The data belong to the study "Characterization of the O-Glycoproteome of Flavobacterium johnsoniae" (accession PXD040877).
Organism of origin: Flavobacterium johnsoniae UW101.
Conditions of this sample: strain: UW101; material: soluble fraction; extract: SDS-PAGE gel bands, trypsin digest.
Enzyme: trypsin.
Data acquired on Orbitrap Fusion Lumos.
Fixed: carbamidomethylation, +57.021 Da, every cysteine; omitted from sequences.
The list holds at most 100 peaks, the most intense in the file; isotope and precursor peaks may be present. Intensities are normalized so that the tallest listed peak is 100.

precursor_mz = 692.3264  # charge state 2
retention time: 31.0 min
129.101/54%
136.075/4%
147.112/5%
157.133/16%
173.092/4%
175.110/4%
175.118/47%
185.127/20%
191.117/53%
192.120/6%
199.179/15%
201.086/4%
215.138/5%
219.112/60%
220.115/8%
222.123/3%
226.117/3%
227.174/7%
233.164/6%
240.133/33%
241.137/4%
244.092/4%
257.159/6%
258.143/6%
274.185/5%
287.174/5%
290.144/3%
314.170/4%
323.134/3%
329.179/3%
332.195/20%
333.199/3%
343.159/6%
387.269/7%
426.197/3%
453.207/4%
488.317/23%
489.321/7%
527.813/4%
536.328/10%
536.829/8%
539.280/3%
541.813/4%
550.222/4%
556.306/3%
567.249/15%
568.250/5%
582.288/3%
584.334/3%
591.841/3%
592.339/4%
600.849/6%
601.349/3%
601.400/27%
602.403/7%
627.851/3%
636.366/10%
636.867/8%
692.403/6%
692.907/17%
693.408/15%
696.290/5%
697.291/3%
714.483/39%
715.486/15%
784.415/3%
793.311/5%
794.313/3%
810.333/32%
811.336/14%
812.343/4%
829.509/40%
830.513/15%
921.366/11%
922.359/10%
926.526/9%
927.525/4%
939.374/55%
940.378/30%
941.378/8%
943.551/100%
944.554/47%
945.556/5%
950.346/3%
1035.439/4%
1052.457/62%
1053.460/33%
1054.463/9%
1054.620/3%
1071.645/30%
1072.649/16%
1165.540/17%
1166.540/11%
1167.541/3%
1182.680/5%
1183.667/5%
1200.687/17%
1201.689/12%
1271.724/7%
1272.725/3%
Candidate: AFIIENENYDR
Assignment confidence: almost certain
Elemental formula: C61H90N16O21 | Calculated monoisotopic mass: 1382.6466 Da | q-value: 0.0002 | Protein match: isochorismate synthase (Fjoh_4718, A5FAP5) | Protein positions: 273-283 | Observed mass: 1382.638 Da | Residues whose order the peaks leave open: A1-F2
Peak identities: y1 +R at 175.118, y2 +D at 290.144, y3 +Y at 453.207, y4 +N at 567.249, y5 +E at 696.290, y6 +N at 810.333, y7 +E at 939.374, y8 +I at 1052.457, y9 +I at 1165.540, b2 +AF at 219.112, b3 +I at 332.195, y4-NH3 at 550.222, y6-NH3 at 793.311, y7-H2O at 921.366, y8-NH3 at 1035.439, b5-H2O at 556.306, a2 at 191.117, Y immonium at 136.075, a2 M+1 at 192.120, b2 M+1 at 220.115, b3 M+1 at 333.199, y4 M+1 at 568.250, y5 M+1 at 697.291, y6-NH3 M+1 at 794.313, y6 M+1 at 811.336, y6 M+2 at 812.343, y7 M+1 at 940.378, y7 M+2 at 941.378, y8 M+1 at 1053.460, y8 M+2 at 1054.463, y9 M+1 at 1166.540, y9 M+2 at 1167.541